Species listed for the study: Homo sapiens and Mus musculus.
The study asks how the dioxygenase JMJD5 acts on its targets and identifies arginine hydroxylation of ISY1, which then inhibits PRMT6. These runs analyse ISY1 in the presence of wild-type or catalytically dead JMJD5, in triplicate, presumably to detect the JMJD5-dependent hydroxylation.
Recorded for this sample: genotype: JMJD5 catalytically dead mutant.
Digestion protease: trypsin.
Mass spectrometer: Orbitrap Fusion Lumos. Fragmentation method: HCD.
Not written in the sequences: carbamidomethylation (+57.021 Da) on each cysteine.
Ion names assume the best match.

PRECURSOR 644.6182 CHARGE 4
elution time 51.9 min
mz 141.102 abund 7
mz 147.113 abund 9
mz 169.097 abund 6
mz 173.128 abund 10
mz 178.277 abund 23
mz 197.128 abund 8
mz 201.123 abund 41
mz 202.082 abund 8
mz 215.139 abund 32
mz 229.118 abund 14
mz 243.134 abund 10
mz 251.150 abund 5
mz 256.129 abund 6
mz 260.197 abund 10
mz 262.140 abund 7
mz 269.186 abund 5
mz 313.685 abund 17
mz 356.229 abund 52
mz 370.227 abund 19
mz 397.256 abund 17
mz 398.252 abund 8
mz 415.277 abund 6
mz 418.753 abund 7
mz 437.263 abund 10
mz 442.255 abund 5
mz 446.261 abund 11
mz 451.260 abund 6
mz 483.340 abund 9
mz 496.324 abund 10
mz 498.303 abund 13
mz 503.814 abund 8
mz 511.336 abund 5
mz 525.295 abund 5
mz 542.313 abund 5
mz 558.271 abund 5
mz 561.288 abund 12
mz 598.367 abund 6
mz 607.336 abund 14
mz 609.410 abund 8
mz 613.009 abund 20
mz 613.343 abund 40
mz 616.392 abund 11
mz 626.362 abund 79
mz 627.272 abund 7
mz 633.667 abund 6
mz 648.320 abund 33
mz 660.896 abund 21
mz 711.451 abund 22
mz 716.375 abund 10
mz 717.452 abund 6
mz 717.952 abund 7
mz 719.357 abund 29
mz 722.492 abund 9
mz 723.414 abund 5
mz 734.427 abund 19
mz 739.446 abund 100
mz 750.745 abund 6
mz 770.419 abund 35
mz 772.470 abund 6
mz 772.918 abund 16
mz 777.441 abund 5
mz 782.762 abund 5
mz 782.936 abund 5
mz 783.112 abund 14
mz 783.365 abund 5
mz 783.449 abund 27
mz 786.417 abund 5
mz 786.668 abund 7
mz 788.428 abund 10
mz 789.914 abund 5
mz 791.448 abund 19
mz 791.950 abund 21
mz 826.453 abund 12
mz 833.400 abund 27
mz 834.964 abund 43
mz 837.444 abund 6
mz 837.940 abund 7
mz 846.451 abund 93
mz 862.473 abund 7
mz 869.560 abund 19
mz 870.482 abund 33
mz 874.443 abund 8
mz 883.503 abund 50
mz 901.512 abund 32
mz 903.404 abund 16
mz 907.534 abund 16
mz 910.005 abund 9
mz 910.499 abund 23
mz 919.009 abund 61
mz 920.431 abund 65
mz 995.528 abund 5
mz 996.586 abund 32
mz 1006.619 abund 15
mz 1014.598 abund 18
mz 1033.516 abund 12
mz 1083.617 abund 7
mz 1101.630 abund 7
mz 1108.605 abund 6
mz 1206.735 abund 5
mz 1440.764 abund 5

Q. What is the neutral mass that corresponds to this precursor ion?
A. Take the m/z, subtract 1.00728, multiply what remains by 4, and you get 2574.444 Da.

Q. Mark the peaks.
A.
141.102  internal PA-CO
147.113  y1
169.097  internal PA
201.123  a2
202.082  internal SN
229.118  b2
251.150  internal LH
256.129  internal PAS
260.197  y2
313.685  b5^2+
370.227  b6^2+
397.256  y3
398.252  internal LRQ
418.753  b7^2+
496.324  y4
498.303  b4
503.814  y8^2+
511.336  internal LLRQ
598.367  a5
609.410  y5
613.009  y16^3+
613.343  y16^3+ 13C
626.362  b5
660.896  y11^2+
711.451  a6
722.492  y6
734.427  y12^2+
739.446  b6
782.936  y13-NH3^2+
783.112  y20^3+
783.449  y20^3+ 13C
791.448  y13^2+
791.950  y13^2+ 13C
826.453  y14-NH3^2+
834.964  y14^2+
869.560  y7
870.482  y15^2+
907.534  b8
910.005  y16-H2O^2+
910.499  y16-NH3^2+
919.009  y16^2+
1006.619  y8
1108.605  b10
1206.735  y10

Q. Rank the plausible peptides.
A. DLLRQLPASNFNSLHFLIVHLK
ID confidence: 99%
Likely also present: EIFLRELISNASDALDK/3 at m/z 645.35, with b2 243.134, y2 262.140, y4 446.261, y5 561.288, y6 648.320, y7 719.357, b6 788.428, y8 833.400, b7 901.512, y9 920.431, b8 1014.598, y10 1033.516, b9 1101.630